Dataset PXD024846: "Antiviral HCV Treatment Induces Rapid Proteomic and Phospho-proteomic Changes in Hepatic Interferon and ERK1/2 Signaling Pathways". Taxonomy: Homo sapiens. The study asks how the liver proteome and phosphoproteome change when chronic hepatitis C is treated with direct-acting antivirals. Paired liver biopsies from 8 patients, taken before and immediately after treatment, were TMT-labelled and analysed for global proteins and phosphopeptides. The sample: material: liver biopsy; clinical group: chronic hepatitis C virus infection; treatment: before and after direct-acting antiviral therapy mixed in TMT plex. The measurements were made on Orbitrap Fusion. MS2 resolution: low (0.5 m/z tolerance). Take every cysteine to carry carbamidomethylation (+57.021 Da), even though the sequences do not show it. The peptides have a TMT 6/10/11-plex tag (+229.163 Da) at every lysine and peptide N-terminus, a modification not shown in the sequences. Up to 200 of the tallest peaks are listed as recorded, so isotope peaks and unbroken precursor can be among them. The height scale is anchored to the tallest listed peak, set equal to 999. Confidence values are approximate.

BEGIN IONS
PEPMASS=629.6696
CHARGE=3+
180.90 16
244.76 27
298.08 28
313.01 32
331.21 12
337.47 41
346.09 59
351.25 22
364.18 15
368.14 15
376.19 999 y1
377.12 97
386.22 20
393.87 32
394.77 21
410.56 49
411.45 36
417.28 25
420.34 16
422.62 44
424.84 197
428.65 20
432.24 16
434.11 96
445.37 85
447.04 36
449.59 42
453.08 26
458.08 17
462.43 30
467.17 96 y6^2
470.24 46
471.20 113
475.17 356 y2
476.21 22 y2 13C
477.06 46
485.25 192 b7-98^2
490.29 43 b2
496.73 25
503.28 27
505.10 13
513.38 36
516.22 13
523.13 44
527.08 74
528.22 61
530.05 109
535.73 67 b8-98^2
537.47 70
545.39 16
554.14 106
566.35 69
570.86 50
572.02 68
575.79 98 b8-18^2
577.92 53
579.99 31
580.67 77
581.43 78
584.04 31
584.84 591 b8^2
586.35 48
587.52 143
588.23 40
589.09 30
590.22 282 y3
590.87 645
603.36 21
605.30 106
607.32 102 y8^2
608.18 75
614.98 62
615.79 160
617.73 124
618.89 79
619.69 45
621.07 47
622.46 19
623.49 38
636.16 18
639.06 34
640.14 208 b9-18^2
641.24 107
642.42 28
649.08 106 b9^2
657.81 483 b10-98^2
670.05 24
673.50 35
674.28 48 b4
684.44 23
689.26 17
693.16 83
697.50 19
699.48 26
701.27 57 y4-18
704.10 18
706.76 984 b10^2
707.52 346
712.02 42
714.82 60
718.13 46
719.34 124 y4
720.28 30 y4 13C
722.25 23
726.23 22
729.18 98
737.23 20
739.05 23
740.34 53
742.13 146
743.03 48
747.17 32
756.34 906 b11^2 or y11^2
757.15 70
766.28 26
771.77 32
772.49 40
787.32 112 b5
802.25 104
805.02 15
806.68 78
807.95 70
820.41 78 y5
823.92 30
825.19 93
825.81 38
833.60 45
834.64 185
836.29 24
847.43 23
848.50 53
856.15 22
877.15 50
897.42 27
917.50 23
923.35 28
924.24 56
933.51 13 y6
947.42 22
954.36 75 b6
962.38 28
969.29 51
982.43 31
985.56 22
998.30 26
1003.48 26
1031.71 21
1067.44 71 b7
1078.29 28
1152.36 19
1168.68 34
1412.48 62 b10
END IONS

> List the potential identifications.
M[Oxidation]LPSLS[Phospho]LTEDVK
Probability: 95%

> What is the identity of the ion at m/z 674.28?
m/z 674.28 represents b4, namely the first 4 residues (MLPS), charge 1+.

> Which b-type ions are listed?
b2, b4, b5, b6, b7, b8, b9 and b10.